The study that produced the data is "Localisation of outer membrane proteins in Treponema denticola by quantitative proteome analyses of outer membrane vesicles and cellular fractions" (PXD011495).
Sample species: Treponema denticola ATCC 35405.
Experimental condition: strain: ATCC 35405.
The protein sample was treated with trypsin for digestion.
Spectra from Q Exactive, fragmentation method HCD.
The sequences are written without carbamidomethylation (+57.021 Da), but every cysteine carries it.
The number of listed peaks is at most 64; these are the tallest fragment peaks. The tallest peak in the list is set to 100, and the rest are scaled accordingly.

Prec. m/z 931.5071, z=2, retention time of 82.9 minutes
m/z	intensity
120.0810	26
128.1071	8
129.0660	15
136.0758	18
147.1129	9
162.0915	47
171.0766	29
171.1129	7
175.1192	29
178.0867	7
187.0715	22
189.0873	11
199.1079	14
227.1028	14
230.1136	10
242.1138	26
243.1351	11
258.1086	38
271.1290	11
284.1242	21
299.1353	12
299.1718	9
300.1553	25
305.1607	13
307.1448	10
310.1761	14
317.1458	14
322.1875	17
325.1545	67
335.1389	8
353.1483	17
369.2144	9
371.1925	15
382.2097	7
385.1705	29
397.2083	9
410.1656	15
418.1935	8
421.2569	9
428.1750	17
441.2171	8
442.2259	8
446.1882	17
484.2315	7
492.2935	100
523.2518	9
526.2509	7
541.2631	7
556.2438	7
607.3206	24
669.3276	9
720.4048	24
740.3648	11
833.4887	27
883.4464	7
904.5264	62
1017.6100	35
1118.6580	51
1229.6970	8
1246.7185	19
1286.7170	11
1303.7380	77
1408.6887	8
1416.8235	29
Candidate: STAGELGQTIALLDAVFR 0.99
Modified residues: none; Theoretical neutral mass: 1860.9945 Da; Precursor error: +2.7 ppm; Share of listed intensity explained: 67%; Source protein: Uncharacterized protein (TDE_1018, Q73NY3); Residues: 29-46; Observed mass: 1861.000 Da
Labelled peaks: imm. F (120.08); internal-AG (129.07); b2-H2O (171.08); internal-LG (171.11); y1 (175.12); internal-GE (187.07); b2 (189.09); internal-QT (230.11); b3-H2O (242.11); internal-EL (243.14); internal-AGE (258.11); b4-H2O (299.14); internal-LGQ (299.17); internal-GEL (300.16); y2-NH3 (305.16); b4 (317.15); y2 (322.19); internal-AGEL (371.19); a5 (418.19); y3 (421.26); b5-H2O (428.18); b5 (446.19); y4 (492.29); b6-H2O (541.26); y5 (607.32); y6 (720.40); y7 (833.49); y8 (904.53); y9 (1017.61); y10 (1118.66); y11-NH3 (1229.70); y11 (1246.72); y12-NH3 (1286.72); y12 (1303.74); y13 (1416.82)